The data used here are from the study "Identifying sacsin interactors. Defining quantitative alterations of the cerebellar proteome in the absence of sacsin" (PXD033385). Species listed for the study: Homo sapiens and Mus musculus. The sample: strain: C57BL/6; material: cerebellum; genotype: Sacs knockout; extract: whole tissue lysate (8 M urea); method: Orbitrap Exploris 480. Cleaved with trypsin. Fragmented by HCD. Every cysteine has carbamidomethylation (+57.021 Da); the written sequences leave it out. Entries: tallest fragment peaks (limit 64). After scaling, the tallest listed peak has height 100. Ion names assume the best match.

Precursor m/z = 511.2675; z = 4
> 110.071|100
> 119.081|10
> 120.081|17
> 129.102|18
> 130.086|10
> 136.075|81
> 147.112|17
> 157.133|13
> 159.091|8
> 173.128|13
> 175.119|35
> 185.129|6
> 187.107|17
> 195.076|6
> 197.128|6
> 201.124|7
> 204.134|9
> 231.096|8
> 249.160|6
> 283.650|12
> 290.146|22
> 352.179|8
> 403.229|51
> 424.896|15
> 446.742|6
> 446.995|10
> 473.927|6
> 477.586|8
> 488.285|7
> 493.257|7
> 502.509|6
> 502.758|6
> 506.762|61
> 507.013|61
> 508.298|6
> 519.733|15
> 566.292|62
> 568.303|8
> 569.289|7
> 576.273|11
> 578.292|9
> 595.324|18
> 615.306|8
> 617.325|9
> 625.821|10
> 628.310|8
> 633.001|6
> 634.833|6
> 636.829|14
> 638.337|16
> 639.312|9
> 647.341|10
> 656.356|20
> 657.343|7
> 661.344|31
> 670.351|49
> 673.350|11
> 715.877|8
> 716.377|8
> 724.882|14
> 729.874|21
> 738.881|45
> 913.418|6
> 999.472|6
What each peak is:
y1 +R	175.119
y2 +D	290.146
y3 +I	403.229
y4 +Y	566.292
y4 2+	283.650
y5 2+ +H	352.179
y10 2+	636.829
y14 3+	595.324
y14 4+	446.742
y15 3+ +E	638.337
b8	999.472
b9 2+ +R	578.292
b10 2+ +L	634.833
b11 2+ +A	670.351
b12 2+ +H	738.881
y10-NH3 2+	628.310
b5-H2O	639.312
b9-H2O 2+	569.289
b10-H2O 2+	625.821
b11-H2O 2+	661.344
b12-H2O 2+	729.874
a2	231.096
p-H2O 4+	506.762
p-NH3 4+	507.013
internal LA-CO	157.133
internal LA	185.129
Imm-H	110.071
Imm-Y	136.075
y14 4+ isotope	446.995
Shortlist: {"EELRELNDRLAHYIDR": 0.99}
Modifications: none
Molecular formula: C87H140N28O29
Calculated monoisotopic mass: 2041.0341 Da
Intensity explained: 69%
Order not fixed by the main ion series: L3-L6, N7-D8